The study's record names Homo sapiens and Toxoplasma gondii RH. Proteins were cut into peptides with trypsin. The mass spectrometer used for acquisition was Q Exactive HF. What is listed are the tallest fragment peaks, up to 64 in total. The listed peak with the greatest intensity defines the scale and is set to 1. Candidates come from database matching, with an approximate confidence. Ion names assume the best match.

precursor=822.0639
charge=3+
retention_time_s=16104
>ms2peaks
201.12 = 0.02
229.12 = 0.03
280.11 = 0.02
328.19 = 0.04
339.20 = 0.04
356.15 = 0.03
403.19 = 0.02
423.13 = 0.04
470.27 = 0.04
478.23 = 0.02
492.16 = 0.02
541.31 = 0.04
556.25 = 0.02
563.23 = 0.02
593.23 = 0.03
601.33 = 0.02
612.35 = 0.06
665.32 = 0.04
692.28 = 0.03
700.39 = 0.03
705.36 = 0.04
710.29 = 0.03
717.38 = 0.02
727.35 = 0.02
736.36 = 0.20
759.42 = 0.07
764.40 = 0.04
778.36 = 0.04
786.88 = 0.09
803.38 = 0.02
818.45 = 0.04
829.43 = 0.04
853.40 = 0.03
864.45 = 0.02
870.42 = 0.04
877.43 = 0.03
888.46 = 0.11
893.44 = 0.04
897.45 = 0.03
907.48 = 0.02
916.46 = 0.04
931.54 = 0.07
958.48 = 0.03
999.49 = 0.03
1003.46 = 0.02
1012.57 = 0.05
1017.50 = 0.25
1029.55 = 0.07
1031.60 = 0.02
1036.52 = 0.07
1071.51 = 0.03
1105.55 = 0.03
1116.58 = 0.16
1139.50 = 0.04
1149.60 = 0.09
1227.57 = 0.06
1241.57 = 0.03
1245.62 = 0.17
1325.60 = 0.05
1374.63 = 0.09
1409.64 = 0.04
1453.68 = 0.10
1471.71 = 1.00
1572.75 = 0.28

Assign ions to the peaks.
201.12 = internal VT; 229.12 = internal EV; 356.15 = internal PEE; 423.13 = internal C[+57.0215]FD; 470.27 = y4; 541.31 = y5; 612.35 = y6; 727.35 = y13-H2O++; 736.36 = y13++; 759.42 = y7; 778.36 = y14-NH3++; 786.88 = y14++; 888.46 = y8; 999.49 = y9-H2O; 1017.50 = y9; 1116.58 = y10; 1245.62 = y11; 1471.71 = y13; 1572.75 = y14

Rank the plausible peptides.
AVIC[+57.0215]FDSVTPEEVEEFAAHSVK
Match probability: 0.99

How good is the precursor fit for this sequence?
Theoretical m/z = 822.0615, thus error = +2.9 ppm.

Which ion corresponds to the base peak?
m/z: 1471.71 | Ion: y13 | Description: the last 13 residues (PEEVEEFAAHSVK), charge 1+

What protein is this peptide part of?
AMP-binding enzyme domain-containing protein (BN1205_004020, B9QDD7, Toxoplasma gondii), residues 310 to 331.

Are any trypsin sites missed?
No.